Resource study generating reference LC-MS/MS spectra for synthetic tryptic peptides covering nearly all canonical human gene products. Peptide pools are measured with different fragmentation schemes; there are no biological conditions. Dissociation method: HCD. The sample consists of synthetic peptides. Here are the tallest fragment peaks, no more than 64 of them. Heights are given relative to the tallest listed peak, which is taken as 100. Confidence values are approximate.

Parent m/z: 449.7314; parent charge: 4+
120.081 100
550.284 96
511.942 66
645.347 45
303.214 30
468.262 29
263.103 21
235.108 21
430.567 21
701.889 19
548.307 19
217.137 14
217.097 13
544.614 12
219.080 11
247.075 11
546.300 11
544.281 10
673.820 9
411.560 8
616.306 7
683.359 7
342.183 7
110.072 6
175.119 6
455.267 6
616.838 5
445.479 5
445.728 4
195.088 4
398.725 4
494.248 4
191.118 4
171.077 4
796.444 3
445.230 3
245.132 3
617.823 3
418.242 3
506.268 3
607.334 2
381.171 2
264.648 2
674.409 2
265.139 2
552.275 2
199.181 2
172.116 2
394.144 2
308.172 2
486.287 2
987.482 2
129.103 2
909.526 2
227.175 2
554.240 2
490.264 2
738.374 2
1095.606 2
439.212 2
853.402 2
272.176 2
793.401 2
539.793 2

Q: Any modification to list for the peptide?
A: Nope.

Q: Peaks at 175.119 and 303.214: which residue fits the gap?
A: Gap of 128.095 observed, consistent with residue mass 128.095 for lysine (K).

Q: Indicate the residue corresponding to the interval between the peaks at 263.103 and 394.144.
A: Gap of 131.041 observed, consistent with residue mass 131.040 for methionine (M).

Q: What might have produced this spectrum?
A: FDMIGHWIIHQDKR
Chance of being right: 0.99

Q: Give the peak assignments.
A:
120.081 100 Imm-F
550.284 96 y13+++
511.942 66 y12+++
645.347 45 y10++
303.214 30 y2
468.262 29 y11+++
263.103 21 b2
235.108 21 a2
430.567 21 y10+++
701.889 19 y11++
548.307 19 y8++
217.137 14 internal MI-CO
217.097 13 unassigned
544.614 12 unassigned
219.080 11 internal DM-CO
247.075 11 internal DM
546.300 11 y4
544.281 10 unassigned
673.820 9 unassigned
411.560 8 y9+++
616.306 7 unassigned
683.359 7 y5
342.183 7 y5++
110.072 6 Imm-H
175.119 6 y1
455.267 6 y7++
616.838 5 y9++
445.479 5 p-NH3++++
445.728 4 p-NH3++++ M+1
195.088 4 internal GH
398.725 4 y6++
494.248 4 internal IGHW
191.118 4 unassigned
171.077 4 unassigned
796.444 3 y6
445.230 3 p-H2O++++
245.132 3 internal MI
617.823 3 unassigned
418.242 3 y3
506.268 3 unassigned
607.334 2 unassigned
381.171 2 unassigned
264.648 2 y4-H2O++
674.409 2 unassigned
265.139 2 y4-NH3++
552.275 2 unassigned
199.181 2 internal II-CO
172.116 2 unassigned
394.144 2 b3
308.172 2 internal IGH
486.287 2 unassigned
987.482 2 unassigned
129.103 2 unassigned
909.526 2 y7
227.175 2 internal II
554.240 2 unassigned
490.264 2 unassigned
738.374 2 unassigned
1095.606 2 y8
439.212 2 internal MIGH
853.402 2 unassigned
272.176 2 unassigned
793.401 2 unassigned
539.793 2 y8-NH3++

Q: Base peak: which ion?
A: m/z 120.081 is Imm-F: the immonium ion of phenylalanine.

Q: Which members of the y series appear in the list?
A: y1, y2, y3, y4, y5, y6, y7, y8, y9, y10, y11, y12 and y13.

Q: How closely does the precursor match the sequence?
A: Error in ppm: -1.3 (calculated m/z 449.7320).